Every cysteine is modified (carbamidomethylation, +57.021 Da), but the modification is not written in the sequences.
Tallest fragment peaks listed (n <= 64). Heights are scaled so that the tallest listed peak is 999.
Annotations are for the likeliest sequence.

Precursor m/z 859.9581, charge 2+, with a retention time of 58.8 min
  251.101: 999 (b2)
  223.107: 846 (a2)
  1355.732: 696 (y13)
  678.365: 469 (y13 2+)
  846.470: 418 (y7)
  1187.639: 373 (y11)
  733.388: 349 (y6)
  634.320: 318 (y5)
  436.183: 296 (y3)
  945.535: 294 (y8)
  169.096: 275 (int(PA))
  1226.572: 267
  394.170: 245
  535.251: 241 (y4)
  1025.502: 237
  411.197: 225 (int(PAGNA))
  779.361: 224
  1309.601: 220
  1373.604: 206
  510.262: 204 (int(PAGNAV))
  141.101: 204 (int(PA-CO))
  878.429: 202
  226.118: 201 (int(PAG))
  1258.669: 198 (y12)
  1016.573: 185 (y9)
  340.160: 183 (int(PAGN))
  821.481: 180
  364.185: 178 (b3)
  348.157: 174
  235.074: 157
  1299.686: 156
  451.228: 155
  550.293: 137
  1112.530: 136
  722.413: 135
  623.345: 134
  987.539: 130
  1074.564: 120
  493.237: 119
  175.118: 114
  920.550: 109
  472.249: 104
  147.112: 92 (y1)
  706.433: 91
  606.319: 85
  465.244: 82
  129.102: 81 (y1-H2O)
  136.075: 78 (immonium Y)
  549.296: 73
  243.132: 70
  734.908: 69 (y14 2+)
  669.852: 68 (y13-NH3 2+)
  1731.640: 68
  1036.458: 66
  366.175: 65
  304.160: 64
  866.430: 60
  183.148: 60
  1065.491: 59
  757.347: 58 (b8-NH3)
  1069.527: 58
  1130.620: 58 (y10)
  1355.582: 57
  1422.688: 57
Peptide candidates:
1. SYLPAGNAVIVVVCEK	firm, 99%
Mods: only the fixed ones | Formula: C77H127N19O23S | Calculated monoisotopic mass: 1717.9073 Da | Explained intensity: 62% | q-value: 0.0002 | Measured neutral mass: 1717.902 Da

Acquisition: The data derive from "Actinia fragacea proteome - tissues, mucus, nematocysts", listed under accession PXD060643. Organism of origin: Actinia fragacea. Sample details: extract: SDT buffer protein extract, trypsin digest. Digestion protease: trypsin. The instrument used was Q Exactive HF.